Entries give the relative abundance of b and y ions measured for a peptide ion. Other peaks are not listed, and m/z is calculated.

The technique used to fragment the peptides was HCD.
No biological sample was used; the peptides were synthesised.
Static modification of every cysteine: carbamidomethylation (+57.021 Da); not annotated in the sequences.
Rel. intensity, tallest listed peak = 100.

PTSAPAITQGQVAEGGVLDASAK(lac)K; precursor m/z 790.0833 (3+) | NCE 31
    147.113 ; intensité 21 y1
    199.108 ; intensité 13 b2
    286.140 ; intensité 17 b3
    346.185 ; intensité 1 y6++
    347.229 ; intensité 31 y2
    357.177 ; intensité 53 b4
    402.727 ; intensité 1 y7++
    418.266 ; intensité 22 y3
    452.261 ; intensité 5 y8++
    454.230 ; intensité 8 b5
    505.298 ; intensité 38 y4
    525.267 ; intensité 45 b6
    573.804 ; intensité 2 y11++
    576.335 ; intensité 71 y5
    609.322 ; intensité 4 y12++
    638.351 ; intensité 100 b7
    658.856 ; intensité 4 y13++
    691.362 ; intensité 49 y6
    739.398 ; intensité 14 b8
    804.446 ; intensité 84 y7
    865.950 ; intensité 1 y17++
    867.457 ; intensité 11 b9
    903.515 ; intensité 12 y8
    922.492 ; intensité 1 y18++
    924.479 ; intensité 6 b10
    960.536 ; intensité 30 y9
    1006.537 ; intensité 5 y20++
    1017.557 ; intensité 78 y10
    1042.055 ; intensité 1 y21++
    1052.537 ; intensité 24 b11
    1111.569 ; intensité 1 b23++
    1146.600 ; intensité 42 y11
    1151.605 ; intensité 9 b12
    1217.637 ; intensité 54 y12
    1222.643 ; intensité 6 b13
    1316.706 ; intensité 16 y13
    1408.707 ; intensité 1 b15
    1444.764 ; intensité 1 y14
    1465.728 ; intensité 4 b16
    1564.797 ; intensité 1 b17

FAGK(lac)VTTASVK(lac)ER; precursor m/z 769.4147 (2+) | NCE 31
    175.119 ; intensité 9 y1
    219.113 ; intensité 20 b2
    276.134 ; intensité 5 b3
    304.162 ; intensité 4 y2
    381.211 ; intensité 1 y6++
    389.211 ; intensité 1 b7++
    431.735 ; intensité 1 y7++
    476.250 ; intensité 29 b4
    504.278 ; intensité 10 y3
    531.793 ; intensité 1 y9++
    575.319 ; intensité 7 b5
    603.346 ; intensité 5 y4
    631.851 ; intensité 1 y10++
    660.362 ; intensité 2 y11++
    676.366 ; intensité 1 b6
    690.378 ; intensité 22 y5
    761.415 ; intensité 22 y6
    777.414 ; intensité 1 b7
    848.451 ; intensité 1 b8
    862.463 ; intensité 29 y7
    963.511 ; intensité 100 y8
    1062.579 ; intensité 65 y9
    1234.668 ; intensité 1 b11
    1262.695 ; intensité 3 y10
    1319.717 ; intensité 10 y11
    1390.754 ; intensité 1 y12

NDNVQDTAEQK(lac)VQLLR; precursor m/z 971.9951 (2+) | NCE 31
    175.119 ; intensité 53 y1
    230.077 ; intensité 100 b2
    288.203 ; intensité 31 y2
    344.120 ; intensité 92 b3
    401.287 ; intensité 23 y3
    443.188 ; intensité 57 b4
    529.346 ; intensité 54 y4
    571.247 ; intensité 10 b5
    628.414 ; intensité 32 y5
    629.362 ; intensité 3 y10++
    658.292 ; intensité 1 b11++
    686.274 ; intensité 6 b6
    750.904 ; intensité 1 y12++
    787.322 ; intensité 3 b7
    828.397 ; intensité 2 b14++
    828.530 ; intensité 39 y6
    857.460 ; intensité 1 y14++
    956.589 ; intensité 35 y7
    987.401 ; intensité 2 b9
    1085.631 ; intensité 41 y8
    1115.460 ; intensité 3 b10
    1156.668 ; intensité 38 y9
    1257.716 ; intensité 38 y10
    1315.576 ; intensité 1 b11
    1372.743 ; intensité 48 y11
    1500.802 ; intensité 60 y12
    1542.703 ; intensité 1 b13
    1599.870 ; intensité 11 y13
    1713.913 ; intensité 2 y14

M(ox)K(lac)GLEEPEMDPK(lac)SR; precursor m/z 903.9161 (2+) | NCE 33
    175.119 ; intensité 37 y1
    262.151 ; intensité 6 y2
    348.159 ; intensité 42 b2
    405.180 ; intensité 31 b3
    518.264 ; intensité 11 b4
    559.320 ; intensité 100 y4
    647.307 ; intensité 8 b5
    674.347 ; intensité 6 y5
    730.340 ; intensité 5 y12++
    776.349 ; intensité 6 b6
    805.387 ; intensité 9 y6
    934.430 ; intensité 4 y7
    1031.483 ; intensité 78 y8
    1160.525 ; intensité 22 y9
    1289.568 ; intensité 26 y10
    1402.652 ; intensité 7 y11
    1459.673 ; intensité 26 y12

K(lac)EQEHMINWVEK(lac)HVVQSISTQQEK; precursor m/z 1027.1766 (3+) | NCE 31
    147.113 ; intensité 69 y1
    276.155 ; intensité 29 y2
    330.166 ; intensité 30 b2
    404.214 ; intensité 23 y3
    458.225 ; intensité 54 b3
    484.729 ; intensité 4 b7++
    532.273 ; intensité 51 y4
    633.320 ; intensité 23 y5
    684.324 ; intensité 12 b10++
    692.365 ; intensité 9 y12++
    720.352 ; intensité 48 y6
    724.326 ; intensité 16 b5
    792.423 ; intensité 14 y13++
    833.436 ; intensité 5 y7
    848.904 ; intensité 6 b12++
    855.367 ; intensité 32 b6
    920.468 ; intensité 22 y8
    966.967 ; intensité 22 b14++
    968.451 ; intensité 100 b7
    999.518 ; intensité 14 y16++
    1016.501 ; intensité 23 b15++
    1048.527 ; intensité 36 y9
    1056.540 ; intensité 37 y17++
    1147.595 ; intensité 69 y10
    1178.602 ; intensité 15 y19++
    1180.589 ; intensité 23 b18++
    1246.664 ; intensité 16 y11
    1247.131 ; intensité 8 y20++
    1268.573 ; intensité 29 b9
    1367.641 ; intensité 51 b10
    1496.684 ; intensité 16 b11
    1696.800 ; intensité 10 b12
    1712.881 ; intensité 6 y14

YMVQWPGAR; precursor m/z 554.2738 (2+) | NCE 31
    175.119 ; intensité 49 y1
    200.619 ; intensité 6 y4++
    295.111 ; intensité 76 b2
    303.178 ; intensité 8 y3
    357.688 ; intensité 4 y6++
    394.180 ; intensité 23 b3
    400.230 ; intensité 96 y4
    586.310 ; intensité 53 y5
    714.368 ; intensité 78 y6
    813.437 ; intensité 100 y7
    944.477 ; intensité 18 y8

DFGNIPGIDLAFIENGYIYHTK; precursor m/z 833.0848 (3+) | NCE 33
    147.113 ; intensité 37 y1
    248.160 ; intensité 14 y2
    263.103 ; intensité 100 b2
    320.124 ; intensité 34 b3
    385.219 ; intensité 35 y3
    434.167 ; intensité 86 b4
    547.251 ; intensité 38 b5
    548.283 ; intensité 56 y4
    661.367 ; intensité 14 y5
    824.430 ; intensité 13 y6
    881.452 ; intensité 21 y7
    976.002 ; intensité 35 y17++
    995.495 ; intensité 37 y8
    1124.537 ; intensité 55 y9
    1125.547 ; intensité 38 b20++
    1237.621 ; intensité 41 y10
    1384.690 ; intensité 49 y11
    1455.727 ; intensité 45 y12
    1568.811 ; intensité 18 y13
    1683.838 ; intensité 15 y14

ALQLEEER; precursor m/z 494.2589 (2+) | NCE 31
    175.119 ; intensité 29 y1
    185.128 ; intensité 65 b2
    281.627 ; intensité 1 y4++
    304.162 ; intensité 24 y2
    313.187 ; intensité 19 b3
    338.169 ; intensité 2 y5++
    402.198 ; intensité 2 y6++
    426.271 ; intensité 2 b4
    433.204 ; intensité 20 y3
    458.740 ; intensité 1 y7++
    562.247 ; intensité 49 y4
    675.331 ; intensité 94 y5
    803.389 ; intensité 100 y6
    916.473 ; intensité 2 y7

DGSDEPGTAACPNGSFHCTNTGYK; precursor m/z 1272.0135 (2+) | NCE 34
    147.113 ; intensité 26 y1
    173.056 ; intensité 21 b2
    310.176 ; intensité 18 y2
    367.198 ; intensité 25 y3
    375.115 ; intensité 34 b4
    468.245 ; intensité 35 y4
    504.157 ; intensité 19 b5
    582.288 ; intensité 32 y5
    683.336 ; intensité 36 y6
    830.316 ; intensité 21 b9
    843.367 ; intensité 63 y7
    901.353 ; intensité 28 b10
    980.425 ; intensité 48 y8
    1020.439 ; intensité 23 y19++
    1271.547 ; intensité 32 y11
    1482.643 ; intensité 100 y13
    1642.674 ; intensité 22 y14